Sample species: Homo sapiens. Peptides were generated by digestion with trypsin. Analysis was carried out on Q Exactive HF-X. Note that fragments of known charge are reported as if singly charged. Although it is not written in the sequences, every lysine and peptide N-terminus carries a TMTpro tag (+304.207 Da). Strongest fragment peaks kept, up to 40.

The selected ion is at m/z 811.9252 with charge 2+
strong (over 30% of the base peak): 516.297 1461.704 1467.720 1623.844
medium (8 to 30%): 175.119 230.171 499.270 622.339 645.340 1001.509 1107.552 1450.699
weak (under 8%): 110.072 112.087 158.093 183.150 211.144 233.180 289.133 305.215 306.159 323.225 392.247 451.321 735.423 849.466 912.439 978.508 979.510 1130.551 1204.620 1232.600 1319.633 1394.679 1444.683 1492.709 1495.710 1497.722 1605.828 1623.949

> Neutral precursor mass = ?
Using (m/z − 1.00728) × 2, the mass is 1621.836 Da.

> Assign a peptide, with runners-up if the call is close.
STELNEEPLMR
Posterior probability: 99%

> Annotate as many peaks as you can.
112.087 (imm R-NH3); 158.093 (y1-NH3); 175.119 (y1); 289.133 (y2-NH3); 305.215 (whole tag); 306.159 (y2); 392.247 (b1); 499.270 (y4-NH3); 516.297 (y4); 622.339 (b3); 645.340 (y5); 735.423 (b4); 849.466 (b5); 978.508 (b6); 1001.509 (y8); 1107.552 (b7); 1130.551 (y9)

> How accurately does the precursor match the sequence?
+3.2 ppm, based on a calculated m/z of 811.9226.

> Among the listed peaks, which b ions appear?
b1, b3, b4, b5, b6 and b7.

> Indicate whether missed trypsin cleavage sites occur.
No missed sites.

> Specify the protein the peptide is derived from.
Collagen alpha-3(VI) chain (COL6A3, P12111), residues 2801 to 2811.